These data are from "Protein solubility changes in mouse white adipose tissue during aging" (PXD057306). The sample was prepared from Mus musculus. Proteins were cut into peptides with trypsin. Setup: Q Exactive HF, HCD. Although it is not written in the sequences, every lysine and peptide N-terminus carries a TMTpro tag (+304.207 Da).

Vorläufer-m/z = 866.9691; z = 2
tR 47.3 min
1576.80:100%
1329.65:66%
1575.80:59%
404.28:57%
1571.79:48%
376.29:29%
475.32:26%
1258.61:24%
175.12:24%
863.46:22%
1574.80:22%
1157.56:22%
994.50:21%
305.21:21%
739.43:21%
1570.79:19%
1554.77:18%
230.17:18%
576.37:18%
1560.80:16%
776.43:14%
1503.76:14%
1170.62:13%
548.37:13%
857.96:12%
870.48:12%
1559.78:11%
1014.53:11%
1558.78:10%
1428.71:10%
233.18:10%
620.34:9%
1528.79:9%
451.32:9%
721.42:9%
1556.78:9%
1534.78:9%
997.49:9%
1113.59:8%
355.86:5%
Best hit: VATYMSGVGLTSSR
Confidence: almost certain
Competing matches: nothing close
Monoisotopic mass: 1731.9150 Da | Precursor error: +5.0 ppm | Share of listed intensity explained: 53% | Cleavages seen: 10 of 13 | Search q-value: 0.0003 | Protein: Uridine diphosphate glucose pyrophosphatase NUDT14 (Nudt14, Q9D142) | Location: 139-152 | Taxon: Mus musculus | Stretches of unproven order: L10-S13
Labelled peaks: 1329.65 = y13; 404.28 = b1; 376.29 = a1; 475.32 = b2; 1258.61 = y12; 175.12 = y1; 863.46 = y9; 1157.56 = y11; 994.50 = y10; 305.21 = cleaved tag; 739.43 = b4; 576.37 = b3; 776.43 = y8; 1170.62 = b9; 548.37 = a3; 857.96 = precursor-H2O++; 870.48 = b5; 1014.53 = b7; 620.34 = y6; 721.42 = b4-H2O; 1113.59 = b8